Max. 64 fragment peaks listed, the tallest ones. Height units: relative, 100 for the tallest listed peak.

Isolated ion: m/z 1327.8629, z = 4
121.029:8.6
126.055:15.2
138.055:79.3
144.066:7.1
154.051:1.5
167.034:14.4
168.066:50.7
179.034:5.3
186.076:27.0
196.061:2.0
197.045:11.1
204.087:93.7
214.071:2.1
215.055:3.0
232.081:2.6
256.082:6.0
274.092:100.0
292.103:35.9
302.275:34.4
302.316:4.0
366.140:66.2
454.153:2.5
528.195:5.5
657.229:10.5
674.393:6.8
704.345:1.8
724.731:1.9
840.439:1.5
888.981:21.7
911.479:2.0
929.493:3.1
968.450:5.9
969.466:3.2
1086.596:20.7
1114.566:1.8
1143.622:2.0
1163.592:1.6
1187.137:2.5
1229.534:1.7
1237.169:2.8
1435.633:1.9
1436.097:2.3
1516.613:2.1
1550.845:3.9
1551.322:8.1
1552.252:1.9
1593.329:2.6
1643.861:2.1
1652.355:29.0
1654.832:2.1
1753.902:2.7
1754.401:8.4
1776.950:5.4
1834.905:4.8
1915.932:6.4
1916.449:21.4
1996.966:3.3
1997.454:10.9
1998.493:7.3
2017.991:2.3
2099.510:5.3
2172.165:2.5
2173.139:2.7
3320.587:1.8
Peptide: no confident match
Measured neutral mass: 5307.422 Da

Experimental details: The sample comes from Homo sapiens. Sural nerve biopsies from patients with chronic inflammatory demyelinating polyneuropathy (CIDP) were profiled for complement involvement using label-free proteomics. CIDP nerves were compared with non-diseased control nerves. Recorded for this sample: material: sural nerve. Digestion: trypsin. MS/MS on Q Exactive HF, fragmentation by HCD.